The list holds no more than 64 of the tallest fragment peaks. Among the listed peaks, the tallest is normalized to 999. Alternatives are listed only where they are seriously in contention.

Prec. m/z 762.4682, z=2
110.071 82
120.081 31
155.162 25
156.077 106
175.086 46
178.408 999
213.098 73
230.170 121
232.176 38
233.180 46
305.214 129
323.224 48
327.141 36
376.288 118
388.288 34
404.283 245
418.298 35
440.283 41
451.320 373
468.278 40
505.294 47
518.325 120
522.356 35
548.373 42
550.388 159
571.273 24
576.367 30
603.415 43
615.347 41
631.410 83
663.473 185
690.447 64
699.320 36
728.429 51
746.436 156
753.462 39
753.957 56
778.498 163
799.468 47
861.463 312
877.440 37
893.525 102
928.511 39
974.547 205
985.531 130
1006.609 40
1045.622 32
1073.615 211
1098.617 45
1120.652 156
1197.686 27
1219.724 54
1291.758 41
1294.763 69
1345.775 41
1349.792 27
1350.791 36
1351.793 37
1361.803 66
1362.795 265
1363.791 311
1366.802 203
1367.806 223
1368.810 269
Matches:
#1 [+304.2071]-VNIDDLVK[+304.2071] 0.99
Modified residues: a TMTpro tag on the N-terminus and a TMTpro tag on K8
Precursor mass error: +0.2 ppm
From protein: Mitochondrial proton/calcium exchanger protein (LETM1, O95202)
Residues: 683-690
Protein's organism: Homo sapiens
Observed mass: 1522.922 Da
Residues whose order the peaks leave open: none
Peak labels:
* 305.214 = cleaved tag
* 376.288 = a1
* 404.283 = b1
* 451.320 = y1
* 518.325 = b2
* 550.388 = y2
* 603.415 = a3
* 631.410 = b3
* 663.473 = y3
* 728.429 = b4-H2O
* 746.436 = b4
* 753.462 = precursor-H2O^2
* 753.957 = precursor-NH3^2
* 778.498 = y4
* 861.463 = b5
* 893.525 = y5
* 974.547 = b6
* 1006.609 = y6
* 1045.622 = a7
* 1073.615 = b7
* 1120.652 = y7

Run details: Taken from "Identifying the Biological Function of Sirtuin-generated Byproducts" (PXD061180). Derived from Homo sapiens. Digestion enzyme: trypsin. Instrument: Orbitrap Fusion Lumos, HCD.